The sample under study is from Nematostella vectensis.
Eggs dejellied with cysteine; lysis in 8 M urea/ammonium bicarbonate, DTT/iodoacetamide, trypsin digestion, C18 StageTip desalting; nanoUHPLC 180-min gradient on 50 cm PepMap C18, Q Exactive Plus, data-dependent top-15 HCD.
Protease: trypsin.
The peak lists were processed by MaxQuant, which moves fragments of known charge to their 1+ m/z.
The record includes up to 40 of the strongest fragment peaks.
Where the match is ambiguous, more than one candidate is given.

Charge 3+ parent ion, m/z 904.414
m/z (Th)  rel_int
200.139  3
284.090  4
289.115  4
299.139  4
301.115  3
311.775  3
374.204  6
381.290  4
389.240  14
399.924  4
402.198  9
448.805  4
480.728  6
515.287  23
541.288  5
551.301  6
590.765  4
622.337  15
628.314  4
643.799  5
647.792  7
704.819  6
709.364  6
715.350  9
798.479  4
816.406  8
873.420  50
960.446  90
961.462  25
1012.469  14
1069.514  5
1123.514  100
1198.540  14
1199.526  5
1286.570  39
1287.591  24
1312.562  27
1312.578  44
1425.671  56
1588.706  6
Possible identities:
#1 VSLNHASTSDGENLYYSGTSSGHTAR 99%
Modifications: none; Calculated monoisotopic mass: 2710.2219 Da; Share of listed intensity explained: 74%; From protein: ShKT domain-containing protein (NEMVEDRAFT_v1g240821, A7RUQ3); Position in protein: 132-157; Organism: Nematostella vectensis; Order not shown by the fragments: V1-H5, T8-D10, G11-E12, G22-R26
Peak assignments:
301.12: int(GEN)
480.73: y10++
541.29: y5
551.30: b5
590.77: b12-H2O++
622.34: b6
628.31: y6
643.80: y12++
647.79: b13-H2O++
704.82: b14-NH3++
709.36: b7
715.35: y7
816.41: y8
873.42: y9
960.45: y10
1012.47: b10
1123.51: y11
1198.54: b12
1286.57: y12
1312.58: b13
1425.67: b14
1588.71: b15